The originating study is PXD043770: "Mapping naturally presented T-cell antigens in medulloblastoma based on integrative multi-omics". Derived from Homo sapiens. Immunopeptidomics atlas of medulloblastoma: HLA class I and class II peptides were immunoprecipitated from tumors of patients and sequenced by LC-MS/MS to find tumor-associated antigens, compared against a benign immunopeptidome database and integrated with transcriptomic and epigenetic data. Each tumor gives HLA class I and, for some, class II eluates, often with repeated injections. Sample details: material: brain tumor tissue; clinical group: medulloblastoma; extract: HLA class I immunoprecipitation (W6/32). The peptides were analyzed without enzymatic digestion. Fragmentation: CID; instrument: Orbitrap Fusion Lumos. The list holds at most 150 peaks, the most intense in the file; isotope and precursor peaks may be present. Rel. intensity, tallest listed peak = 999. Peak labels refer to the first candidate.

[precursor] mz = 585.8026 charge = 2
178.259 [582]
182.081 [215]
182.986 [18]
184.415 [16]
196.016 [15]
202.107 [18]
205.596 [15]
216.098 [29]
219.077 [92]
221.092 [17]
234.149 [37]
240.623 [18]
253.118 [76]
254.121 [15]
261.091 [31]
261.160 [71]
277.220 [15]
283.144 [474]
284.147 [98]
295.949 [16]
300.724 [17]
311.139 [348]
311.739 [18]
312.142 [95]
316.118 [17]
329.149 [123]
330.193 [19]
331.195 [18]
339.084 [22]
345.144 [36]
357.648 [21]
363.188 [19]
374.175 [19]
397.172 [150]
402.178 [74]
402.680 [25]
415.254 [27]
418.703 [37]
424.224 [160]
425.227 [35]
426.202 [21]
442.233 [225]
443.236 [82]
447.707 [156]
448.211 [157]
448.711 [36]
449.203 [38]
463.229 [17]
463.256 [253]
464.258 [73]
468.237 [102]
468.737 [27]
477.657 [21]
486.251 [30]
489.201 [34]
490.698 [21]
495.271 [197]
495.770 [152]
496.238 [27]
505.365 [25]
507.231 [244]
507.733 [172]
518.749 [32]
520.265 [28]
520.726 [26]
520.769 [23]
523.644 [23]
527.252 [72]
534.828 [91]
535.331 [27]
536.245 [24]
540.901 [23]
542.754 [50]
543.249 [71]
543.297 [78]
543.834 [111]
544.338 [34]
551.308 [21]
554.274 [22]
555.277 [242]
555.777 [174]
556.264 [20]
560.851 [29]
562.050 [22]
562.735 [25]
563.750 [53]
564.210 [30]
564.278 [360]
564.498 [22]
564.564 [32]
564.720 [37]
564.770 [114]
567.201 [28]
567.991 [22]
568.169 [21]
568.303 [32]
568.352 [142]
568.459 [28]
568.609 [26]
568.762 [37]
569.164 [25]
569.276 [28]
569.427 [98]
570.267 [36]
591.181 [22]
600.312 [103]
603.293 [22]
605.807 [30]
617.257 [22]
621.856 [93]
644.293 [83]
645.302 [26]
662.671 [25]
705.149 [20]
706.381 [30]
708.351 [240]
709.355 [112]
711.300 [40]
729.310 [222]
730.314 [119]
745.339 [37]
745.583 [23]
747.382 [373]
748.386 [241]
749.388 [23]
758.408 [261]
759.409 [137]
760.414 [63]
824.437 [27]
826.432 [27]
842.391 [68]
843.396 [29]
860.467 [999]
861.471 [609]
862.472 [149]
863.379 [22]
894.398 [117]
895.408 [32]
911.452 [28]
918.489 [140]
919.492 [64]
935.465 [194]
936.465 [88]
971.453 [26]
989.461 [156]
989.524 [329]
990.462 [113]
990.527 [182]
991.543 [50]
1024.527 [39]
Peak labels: y7 860.467 | y7 M+1 861.471 | a2 283.144 | y6 747.382 | b2 311.139 | b8 989.524 | y4 463.256 | y6 M+1 748.386 | b5 708.351 | y1 182.081 | b8^2 495.271 | b8 M+1 990.527 | b3 424.224 | b8^2 M+1 495.770 | y7 M+2 862.472 | b7 918.489 | b5 M+1 709.355 | y5 600.312 | a2 M+1 284.147 | b2 M+1 312.142 | y2 253.118 | y4 M+1 464.258 | b7 M+1 919.492 | b3 M+1 425.227 | y6 M+2 749.388 | y2 M+1 254.121
Top candidate: FYLFHPLAY
Certainty: high
Could also be: n/a
Modified residues: none
Chemical formula: C62H79N11O12
Calculated monoisotopic mass: 1169.5910 Da
Mass error: -0.3 ppm
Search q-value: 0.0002
From protein: Protein O-mannosyl-transferase 2 (POMT2, Q9UKY4)
Location: 717-725
Organism: Homo sapiens
Measured neutral mass: 1169.591 Da
Residues the ladder does not order: F1-Y2, P6-L7